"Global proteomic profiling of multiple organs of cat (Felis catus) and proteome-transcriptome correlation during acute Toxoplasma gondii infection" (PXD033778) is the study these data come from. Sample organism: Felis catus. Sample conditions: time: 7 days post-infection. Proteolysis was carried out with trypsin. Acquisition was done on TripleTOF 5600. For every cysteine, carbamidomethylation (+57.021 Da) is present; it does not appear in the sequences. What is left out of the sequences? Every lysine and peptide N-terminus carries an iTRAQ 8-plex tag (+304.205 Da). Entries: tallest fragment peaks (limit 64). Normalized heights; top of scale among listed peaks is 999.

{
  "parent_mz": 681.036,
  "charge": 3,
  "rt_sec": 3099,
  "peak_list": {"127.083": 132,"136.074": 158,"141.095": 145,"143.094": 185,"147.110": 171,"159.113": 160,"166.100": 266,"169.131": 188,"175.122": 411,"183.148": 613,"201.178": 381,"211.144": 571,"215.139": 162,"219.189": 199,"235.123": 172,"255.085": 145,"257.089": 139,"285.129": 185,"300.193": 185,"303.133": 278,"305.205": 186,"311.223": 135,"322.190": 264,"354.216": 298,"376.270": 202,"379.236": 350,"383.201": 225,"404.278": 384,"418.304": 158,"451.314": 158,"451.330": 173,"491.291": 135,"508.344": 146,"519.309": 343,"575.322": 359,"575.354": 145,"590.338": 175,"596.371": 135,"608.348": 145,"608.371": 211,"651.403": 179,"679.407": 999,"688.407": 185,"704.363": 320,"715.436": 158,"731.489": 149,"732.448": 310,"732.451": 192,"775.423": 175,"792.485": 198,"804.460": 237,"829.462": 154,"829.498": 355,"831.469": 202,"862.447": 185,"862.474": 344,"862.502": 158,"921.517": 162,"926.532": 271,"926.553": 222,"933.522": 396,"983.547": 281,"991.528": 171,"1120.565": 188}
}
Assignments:
175.12  y1+
354.22  y3-NH3+
404.28  b1+
575.32  y5+
608.37  b3+
679.41  b4+
688.41  y6+
792.49  b5+
862.47  y8+
921.52  b6+
991.53  y9+
1120.57  y10+
Hits:
* VFGAIEEESSLGFPVR | 99%
Molecular formula: C86[13C]7H145N22[15N]O28
Monoisotopic mass: 2040.0835 Da
Intensity explained: 25%
Backbone bonds with an ion: 10 of 15
Species: Felis catus
Neutral mass: 2040.086 Da
Order not shown by the fragments: F2-G3, G12-V15